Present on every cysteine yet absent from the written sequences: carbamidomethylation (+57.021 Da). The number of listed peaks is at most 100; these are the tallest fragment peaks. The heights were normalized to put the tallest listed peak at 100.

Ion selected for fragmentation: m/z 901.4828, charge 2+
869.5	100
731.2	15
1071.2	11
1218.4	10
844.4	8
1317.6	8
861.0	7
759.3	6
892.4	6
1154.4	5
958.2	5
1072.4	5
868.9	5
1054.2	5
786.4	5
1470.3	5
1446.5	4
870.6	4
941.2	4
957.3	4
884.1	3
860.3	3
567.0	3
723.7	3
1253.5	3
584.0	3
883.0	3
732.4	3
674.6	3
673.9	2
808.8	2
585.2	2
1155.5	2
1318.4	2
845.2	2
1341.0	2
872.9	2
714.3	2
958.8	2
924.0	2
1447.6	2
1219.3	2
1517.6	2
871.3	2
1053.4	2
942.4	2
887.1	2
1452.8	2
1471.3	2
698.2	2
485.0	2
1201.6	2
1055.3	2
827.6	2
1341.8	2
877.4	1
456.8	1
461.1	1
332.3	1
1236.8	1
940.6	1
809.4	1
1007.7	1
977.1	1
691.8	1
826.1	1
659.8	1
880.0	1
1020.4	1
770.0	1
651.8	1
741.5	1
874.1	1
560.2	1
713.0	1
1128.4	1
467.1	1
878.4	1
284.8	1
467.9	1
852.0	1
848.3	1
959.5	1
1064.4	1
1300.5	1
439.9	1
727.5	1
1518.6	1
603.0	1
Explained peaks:
- 673.9: y6
- 844.4: y8 +IG
- 957.3: y9 +I
- 1218.4: y11 +M(ox)N
- 1317.6: y12 +V
- 1446.5: y13 +E
- 723.7: y13++
- 759.3: y14++ +A
- 808.8: y15++ +V
- 584.0: b6
- 958.2: b9 +M(ox)NI
- 1470.3: b14
- 567.0: b6-NH3
- 941.2: b9-NH3
- 731.2: y7 or b7
- 1071.2: b10 or y10
- 892.4: prec-H2O++
- 1219.3: y11 M+1
- 1318.4: y12 M+1
- 1447.6: y13 M+1
- 1471.3: b14 M+1
Putative IDs:
* ANVAEVM(ox)NIIGNVEGKK, 0.99
Mods: oxidation on M7
Formula: C76H132N22O26S
Share of listed intensity explained: 32%
Organism: Trichococcus patagoniensis

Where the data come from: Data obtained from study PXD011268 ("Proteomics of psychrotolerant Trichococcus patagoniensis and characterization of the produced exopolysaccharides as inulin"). Sample source (organism): Trichococcus patagoniensis. Conditions of this sample: strain: DSM 18806T; material: cells; treatment: growth at 0 °C; extract: French press lysate, in-gel tryptic digest; fraction: gel slice c. Digest: trypsin. Recorded with CID fragmentation (instrument: LTQ Orbitrap). Expect fragment mass errors of up to 0.5 m/z.